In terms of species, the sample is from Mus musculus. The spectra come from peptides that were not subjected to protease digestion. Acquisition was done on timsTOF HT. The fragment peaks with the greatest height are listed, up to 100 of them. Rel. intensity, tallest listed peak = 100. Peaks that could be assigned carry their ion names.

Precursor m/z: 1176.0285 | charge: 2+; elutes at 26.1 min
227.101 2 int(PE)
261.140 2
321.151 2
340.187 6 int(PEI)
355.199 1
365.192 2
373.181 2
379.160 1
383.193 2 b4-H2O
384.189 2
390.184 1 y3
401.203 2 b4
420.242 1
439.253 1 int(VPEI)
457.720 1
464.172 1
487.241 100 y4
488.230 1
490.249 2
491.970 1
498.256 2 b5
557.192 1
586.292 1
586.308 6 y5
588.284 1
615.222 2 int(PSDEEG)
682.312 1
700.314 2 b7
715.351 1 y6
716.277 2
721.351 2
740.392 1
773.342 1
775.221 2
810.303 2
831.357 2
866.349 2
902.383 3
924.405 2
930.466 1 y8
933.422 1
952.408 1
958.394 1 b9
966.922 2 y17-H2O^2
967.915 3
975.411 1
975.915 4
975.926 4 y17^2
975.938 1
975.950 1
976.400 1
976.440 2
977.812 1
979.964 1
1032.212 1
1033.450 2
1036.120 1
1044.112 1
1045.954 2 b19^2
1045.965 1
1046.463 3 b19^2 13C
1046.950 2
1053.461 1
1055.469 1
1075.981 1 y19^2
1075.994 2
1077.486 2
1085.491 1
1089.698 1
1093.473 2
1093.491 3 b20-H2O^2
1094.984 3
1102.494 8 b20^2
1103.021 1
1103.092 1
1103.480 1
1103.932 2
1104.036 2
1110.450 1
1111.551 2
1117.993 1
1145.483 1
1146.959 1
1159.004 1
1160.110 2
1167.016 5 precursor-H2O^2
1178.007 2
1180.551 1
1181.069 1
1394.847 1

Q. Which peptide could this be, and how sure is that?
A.
  AESLPSDEEGENYSKEVPEIE (confident)